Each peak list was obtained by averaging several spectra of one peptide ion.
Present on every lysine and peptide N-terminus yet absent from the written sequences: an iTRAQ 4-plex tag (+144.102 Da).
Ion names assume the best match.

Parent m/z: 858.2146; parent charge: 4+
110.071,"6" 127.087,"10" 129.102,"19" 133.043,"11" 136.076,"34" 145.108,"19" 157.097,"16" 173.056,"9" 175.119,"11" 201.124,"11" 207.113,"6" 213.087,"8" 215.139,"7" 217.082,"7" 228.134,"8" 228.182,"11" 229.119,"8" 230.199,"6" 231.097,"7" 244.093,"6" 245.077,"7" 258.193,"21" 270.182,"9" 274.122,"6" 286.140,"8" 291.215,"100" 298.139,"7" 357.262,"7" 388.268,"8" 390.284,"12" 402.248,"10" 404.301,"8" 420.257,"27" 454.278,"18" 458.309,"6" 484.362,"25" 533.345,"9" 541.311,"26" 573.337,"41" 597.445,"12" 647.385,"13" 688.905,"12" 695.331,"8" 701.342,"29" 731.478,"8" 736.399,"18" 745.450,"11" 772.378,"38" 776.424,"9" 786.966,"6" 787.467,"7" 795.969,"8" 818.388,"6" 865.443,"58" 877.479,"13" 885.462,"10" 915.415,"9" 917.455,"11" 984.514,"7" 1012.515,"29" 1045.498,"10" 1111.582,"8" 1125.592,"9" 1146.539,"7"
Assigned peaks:
* 291.22 = y1+
* 136.08 = imm Y
* 420.26 = y2+
* 484.36 = b3+
* 258.19 = b1+
* 145.11 = tag ion
* 877.48 = y6+
* 647.39 = y4+
* 597.45 = b4+
* 688.91 = b9++
* 745.45 = b10++
* 402.25 = y2-H2O+
* 533.35 = y3+
* 776.42 = y5+
* 795.97 = b11++
* 286.14 = internal IDG
* 1111.58 = y8+
* 787.47 = b11-NH3++
* 230.20 = a1+
* 786.97 = b11-H2O++
First choice: LILLYDDNKITIDGNTDLSFTENIEK (confidence 0.99)
Calculated monoisotopic mass: 3428.8292 Da

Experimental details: This one is from Plasmodium falciparum. Fragmentation by HCD.